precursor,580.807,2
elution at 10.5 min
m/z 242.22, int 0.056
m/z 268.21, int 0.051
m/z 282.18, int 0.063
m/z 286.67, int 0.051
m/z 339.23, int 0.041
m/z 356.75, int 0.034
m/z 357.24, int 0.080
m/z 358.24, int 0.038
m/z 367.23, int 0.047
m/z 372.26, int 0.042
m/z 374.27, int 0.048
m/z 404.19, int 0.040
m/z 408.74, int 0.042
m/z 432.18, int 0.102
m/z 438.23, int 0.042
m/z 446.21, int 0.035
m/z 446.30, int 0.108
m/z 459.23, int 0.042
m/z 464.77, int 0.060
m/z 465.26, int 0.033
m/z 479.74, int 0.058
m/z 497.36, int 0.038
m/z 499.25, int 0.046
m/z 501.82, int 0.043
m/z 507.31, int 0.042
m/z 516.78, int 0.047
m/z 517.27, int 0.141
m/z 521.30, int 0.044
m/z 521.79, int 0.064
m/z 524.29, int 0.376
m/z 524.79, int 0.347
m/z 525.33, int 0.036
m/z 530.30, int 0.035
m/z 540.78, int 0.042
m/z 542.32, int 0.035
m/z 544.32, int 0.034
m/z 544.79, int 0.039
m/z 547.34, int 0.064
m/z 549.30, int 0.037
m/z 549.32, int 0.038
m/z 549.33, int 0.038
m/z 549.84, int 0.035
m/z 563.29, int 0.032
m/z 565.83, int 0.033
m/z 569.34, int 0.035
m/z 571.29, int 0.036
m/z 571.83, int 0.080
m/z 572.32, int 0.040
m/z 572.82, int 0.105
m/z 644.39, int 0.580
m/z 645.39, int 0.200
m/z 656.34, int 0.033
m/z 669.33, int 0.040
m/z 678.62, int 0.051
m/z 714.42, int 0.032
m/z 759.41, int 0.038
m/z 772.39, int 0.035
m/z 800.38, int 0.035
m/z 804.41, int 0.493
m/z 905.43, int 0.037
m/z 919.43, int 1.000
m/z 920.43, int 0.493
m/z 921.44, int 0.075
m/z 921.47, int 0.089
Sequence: LKDC(+57.02)PTGRIT [0.99]
Mods: carbamidomethylation on C4
Explained intensity: 60%
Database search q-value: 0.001
Protein: Recoverin (RCVRN, P35243)
Position in protein: 36-45
Protein's organism: Homo sapiens
Precursor neutral mass: 1159.599 Da
Interpreted peaks: 446.30 is y4, 547.34 is y5 +T, 644.39 is y6 +P, 804.41 is y7 +C(+57.02), 919.43 is y8 +D, 524.29 is y9^2 +K, 242.22 is b2 +LK, 357.24 is b3 +D, 517.27 is b4 +C(+57.02), 772.39 is b7 +PTG, 372.26 is y3-17, 530.30 is y5-17, 339.23 is b3-18, 499.25 is b4-18, 645.39 is y6 M+1, 920.43 is y8 M+1

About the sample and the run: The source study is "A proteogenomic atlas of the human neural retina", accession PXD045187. Organism(s): Homo sapiens. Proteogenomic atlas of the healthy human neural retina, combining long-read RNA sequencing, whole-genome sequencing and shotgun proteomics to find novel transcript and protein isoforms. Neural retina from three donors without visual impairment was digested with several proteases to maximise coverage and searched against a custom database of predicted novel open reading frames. Conditions of this sample: material: neural retina; clinical group: healthy (no visual impairment). The digest was prepared with chymotrypsin. Acquired on timsTOF Pro 2. Expect fragment mass errors of up to 0.5 m/z.